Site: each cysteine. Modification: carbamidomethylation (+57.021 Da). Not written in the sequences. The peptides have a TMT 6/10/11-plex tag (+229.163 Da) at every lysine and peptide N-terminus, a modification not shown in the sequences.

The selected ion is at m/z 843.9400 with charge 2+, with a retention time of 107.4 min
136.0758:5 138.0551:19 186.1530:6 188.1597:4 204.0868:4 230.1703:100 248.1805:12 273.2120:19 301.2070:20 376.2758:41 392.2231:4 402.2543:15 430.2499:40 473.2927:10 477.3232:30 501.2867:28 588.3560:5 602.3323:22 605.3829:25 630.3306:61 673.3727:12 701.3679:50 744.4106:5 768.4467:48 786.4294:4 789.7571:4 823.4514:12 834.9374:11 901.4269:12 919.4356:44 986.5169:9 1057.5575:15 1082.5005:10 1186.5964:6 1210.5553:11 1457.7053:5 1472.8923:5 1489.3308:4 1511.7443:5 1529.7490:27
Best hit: AEAEAW(diox)YQTK
ID confidence: 0.90
Modified residues: dioxidation on W6; Elemental formula: C70[13C]8H117N15[15N]2O24; Matched intensity: 84%; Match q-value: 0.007; Measured neutral mass: 1685.865 Da; Order taken from the database: none
Interpreted peaks:
136.0758 5 imm Y
138.0551 19 unassigned
186.1530 6 unassigned
188.1597 4 unassigned
204.0868 4 unassigned
230.1703 100 tag ion
248.1805 12 unassigned
273.2120 19 a_1
301.2070 20 b_1
376.2758 41 y_1
392.2231 4 unassigned
402.2543 15 a_2
430.2499 40 b_2
473.2927 10 a_3
477.3232 30 y_2
501.2867 28 b_3
588.3560 5 y_3-NH3
602.3323 22 a_4
605.3829 25 y_3
630.3306 61 b_4
673.3727 12 a_5
701.3679 50 b_5
744.4106 5 unassigned
768.4467 48 y_4
786.4294 4 unassigned
789.7571 4 unassigned
823.4514 12 unassigned
834.9374 11 precursor-H2O++
901.4269 12 b_6-H2O
919.4356 44 b_6
986.5169 9 y_5
1057.5575 15 y_6
1082.5005 10 b_7
1186.5964 6 y_7
1210.5553 11 b_8
1457.7053 5 unassigned
1472.8923 5 unassigned
1489.3308 4 unassigned
1511.7443 5 unassigned
1529.7490 27 unassigned

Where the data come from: The sample derives from Homo sapiens. Sample details: material: lung tissue; clinical group: never-smoker lung adenocarcinoma without EGFR or ALK alteration; extract: tryptic peptides, high-pH reversed-phase fraction, global proteome; fraction: 1. The proteins had been digested by trypsin. Which instrument and fragmentation? Q Exactive and HCD.